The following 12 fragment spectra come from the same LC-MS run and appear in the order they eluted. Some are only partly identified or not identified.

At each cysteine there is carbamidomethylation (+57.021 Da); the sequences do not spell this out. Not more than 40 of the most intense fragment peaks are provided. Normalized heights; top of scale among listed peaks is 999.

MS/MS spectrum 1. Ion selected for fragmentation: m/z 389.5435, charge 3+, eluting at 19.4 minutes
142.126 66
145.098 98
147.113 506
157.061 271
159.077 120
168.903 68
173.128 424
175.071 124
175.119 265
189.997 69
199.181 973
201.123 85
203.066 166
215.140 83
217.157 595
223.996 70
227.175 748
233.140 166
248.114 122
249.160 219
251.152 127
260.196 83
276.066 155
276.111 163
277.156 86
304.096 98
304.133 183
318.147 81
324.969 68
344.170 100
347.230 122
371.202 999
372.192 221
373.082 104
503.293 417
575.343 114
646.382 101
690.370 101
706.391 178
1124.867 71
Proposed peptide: unidentified

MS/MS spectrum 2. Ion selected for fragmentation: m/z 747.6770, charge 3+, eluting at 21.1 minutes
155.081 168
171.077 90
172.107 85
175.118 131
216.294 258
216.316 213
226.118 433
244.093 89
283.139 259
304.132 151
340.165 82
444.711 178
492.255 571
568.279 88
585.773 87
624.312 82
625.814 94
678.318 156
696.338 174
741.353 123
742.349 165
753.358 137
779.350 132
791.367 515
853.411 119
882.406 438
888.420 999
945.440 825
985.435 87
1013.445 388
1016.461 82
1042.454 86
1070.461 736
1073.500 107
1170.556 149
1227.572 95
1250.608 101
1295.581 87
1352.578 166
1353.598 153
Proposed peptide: none found

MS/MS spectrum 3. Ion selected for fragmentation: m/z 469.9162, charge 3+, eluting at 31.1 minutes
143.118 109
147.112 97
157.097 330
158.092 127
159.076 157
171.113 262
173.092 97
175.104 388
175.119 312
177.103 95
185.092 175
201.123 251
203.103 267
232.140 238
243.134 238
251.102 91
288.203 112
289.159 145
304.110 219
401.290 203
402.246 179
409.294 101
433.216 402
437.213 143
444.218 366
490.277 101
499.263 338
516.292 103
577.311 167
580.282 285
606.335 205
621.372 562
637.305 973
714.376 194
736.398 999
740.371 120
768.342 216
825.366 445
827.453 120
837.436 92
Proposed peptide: DRLSIELHPDGR (75%)
Fragment matches:
- y4, 444.218
- y1, 175.119
- b10-17^2+, 580.282
- y2, 232.140
- b6, 714.376
- y1-17, 158.092
- b7, 827.453

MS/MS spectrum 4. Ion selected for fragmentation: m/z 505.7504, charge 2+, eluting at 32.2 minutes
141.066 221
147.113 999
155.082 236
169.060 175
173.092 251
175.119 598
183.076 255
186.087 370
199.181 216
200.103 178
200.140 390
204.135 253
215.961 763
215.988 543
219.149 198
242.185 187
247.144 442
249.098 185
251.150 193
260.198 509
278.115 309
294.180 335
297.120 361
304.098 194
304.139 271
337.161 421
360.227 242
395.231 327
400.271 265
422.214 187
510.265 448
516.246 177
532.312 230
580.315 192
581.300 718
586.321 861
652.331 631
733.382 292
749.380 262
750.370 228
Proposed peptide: GGYFPENVK (65%)
Fragment matches:
- y1, 147.113
- y5, 586.321
- b3, 278.115
- y6, 733.382
- y3, 360.227

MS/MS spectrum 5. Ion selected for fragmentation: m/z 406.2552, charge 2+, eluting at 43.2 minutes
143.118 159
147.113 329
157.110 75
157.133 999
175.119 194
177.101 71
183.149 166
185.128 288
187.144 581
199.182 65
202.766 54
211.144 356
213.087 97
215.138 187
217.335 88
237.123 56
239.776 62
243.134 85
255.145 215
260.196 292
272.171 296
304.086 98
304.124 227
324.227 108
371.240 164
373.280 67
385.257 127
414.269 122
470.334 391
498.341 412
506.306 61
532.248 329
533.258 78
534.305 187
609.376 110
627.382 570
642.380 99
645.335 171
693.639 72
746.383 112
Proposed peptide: ALEIIPR (90%)
Modified residues: none
Molecular formula: C37H66N10O10
Backbone bonds with an ion: 5 of 6
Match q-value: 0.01
Fragment matches:
- a2, 157.133
- y5, 627.382
- y4, 498.341
- y2, 272.171
- b2, 185.128
- y2-17, 255.145
- y1, 175.119
- y3, 385.257
- y5-18, 609.376
- internal IIP, 324.227
- y1-18, 157.110

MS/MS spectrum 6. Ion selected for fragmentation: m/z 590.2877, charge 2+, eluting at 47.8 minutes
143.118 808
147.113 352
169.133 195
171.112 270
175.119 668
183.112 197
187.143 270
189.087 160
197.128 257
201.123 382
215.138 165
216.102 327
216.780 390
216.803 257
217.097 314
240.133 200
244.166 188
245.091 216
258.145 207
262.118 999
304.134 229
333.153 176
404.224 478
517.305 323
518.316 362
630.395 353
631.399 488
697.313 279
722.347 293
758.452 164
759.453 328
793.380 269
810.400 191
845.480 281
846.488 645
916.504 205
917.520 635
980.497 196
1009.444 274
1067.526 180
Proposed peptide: GISEAGFLDDR (75%)
Fragment matches:
- a2, 143.118
- y1, 175.119
- y6, 722.347
- b2, 171.112
- y7, 793.380
- b3, 258.145
- b3-18, 240.133
Looks chimeric with: FNASQLITQR (2+, m/z 589.32): b2 262.118, b3 333.153, y3 404.224, y4 517.305, y5 630.395, y6 758.452, y7 845.480

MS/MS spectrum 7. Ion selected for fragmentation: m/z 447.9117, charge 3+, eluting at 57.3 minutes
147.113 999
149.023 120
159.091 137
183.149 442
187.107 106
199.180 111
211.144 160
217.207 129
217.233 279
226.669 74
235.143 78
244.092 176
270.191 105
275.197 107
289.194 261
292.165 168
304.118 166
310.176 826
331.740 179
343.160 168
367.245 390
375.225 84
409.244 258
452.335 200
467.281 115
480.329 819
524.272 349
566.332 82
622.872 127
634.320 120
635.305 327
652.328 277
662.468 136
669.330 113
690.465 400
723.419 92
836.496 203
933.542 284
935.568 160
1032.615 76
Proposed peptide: unidentified

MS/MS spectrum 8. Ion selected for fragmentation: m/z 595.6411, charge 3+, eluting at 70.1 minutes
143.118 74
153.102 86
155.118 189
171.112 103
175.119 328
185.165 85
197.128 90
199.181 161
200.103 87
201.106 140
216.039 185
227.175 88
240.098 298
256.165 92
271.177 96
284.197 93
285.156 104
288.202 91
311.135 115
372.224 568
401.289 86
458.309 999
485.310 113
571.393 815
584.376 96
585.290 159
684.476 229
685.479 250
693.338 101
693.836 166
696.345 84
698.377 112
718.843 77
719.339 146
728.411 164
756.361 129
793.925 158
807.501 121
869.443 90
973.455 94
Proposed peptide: no confident match

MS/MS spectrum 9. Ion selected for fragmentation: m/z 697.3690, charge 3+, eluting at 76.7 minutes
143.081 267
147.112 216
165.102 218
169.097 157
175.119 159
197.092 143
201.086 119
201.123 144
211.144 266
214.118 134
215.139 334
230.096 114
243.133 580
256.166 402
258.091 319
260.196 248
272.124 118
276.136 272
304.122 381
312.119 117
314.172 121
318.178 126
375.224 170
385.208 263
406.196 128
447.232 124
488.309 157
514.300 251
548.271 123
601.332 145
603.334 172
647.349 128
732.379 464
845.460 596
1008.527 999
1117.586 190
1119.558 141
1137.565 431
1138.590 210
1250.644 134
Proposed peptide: no reliable match

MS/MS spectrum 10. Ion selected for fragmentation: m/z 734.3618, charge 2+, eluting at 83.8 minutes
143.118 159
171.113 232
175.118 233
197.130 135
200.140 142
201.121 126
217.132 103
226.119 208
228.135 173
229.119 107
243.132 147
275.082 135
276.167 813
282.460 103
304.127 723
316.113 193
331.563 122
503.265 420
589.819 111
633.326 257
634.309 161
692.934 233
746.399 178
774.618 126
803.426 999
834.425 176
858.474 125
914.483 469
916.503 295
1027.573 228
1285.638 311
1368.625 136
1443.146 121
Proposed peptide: VGGCFLSLMPQMK (85%)
Modified residues: only the fixed ones
Molecular formula: C64H106N16O17S3
Backbone bonds with an ion: 4 of 12
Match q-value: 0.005
Protein: Rho guanine nucleotide exchange factor 7 (ARHGEF7, F1MBM9)
Fragment matches:
- y4, 503.265
- b8, 834.425
- b6, 634.309
- y12, 1368.625
Looks chimeric with: RPFTQNLGLEELGIELDTR (3+, m/z 734.39): y1 175.118, y2 276.167, y6 746.399, y7 803.426, b8 914.483, b9 1027.573

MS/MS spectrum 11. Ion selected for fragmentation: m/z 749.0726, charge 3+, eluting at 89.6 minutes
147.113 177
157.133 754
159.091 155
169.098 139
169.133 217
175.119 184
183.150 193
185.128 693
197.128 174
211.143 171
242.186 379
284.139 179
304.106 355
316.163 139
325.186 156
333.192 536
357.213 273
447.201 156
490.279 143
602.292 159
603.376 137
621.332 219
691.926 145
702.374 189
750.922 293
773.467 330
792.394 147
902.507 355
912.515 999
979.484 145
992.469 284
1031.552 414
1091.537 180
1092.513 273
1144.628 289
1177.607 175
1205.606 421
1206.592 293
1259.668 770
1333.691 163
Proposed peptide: YGVNRLEEMLKPLVEEGLR (80%)
Fragment matches:
- y8, 912.515
- b10, 1205.606
- b9, 1092.513
- y6, 702.374
- y1, 175.119
- a10, 1177.607
- b11, 1333.691

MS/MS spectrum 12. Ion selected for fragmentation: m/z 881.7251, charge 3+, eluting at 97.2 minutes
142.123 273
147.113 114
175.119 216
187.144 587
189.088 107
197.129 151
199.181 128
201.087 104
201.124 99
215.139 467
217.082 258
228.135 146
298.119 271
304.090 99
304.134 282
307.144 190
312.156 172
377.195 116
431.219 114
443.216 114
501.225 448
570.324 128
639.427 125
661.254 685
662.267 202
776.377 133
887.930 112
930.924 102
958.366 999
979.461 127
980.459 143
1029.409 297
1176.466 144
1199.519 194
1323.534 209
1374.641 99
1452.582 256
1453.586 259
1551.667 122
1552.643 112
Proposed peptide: no reliable match

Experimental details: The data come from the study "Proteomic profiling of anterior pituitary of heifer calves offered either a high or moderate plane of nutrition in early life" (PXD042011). The sample material stems from Bos taurus. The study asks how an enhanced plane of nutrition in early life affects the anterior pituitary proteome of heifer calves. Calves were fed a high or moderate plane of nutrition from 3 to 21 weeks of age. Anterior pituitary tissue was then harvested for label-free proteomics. Recorded for this sample: material: anterior pituitary; time: 21 weeks of age. Proteolytic enzyme: trypsin. Spectra were recorded on Q Exactive HF using HCD fragmentation.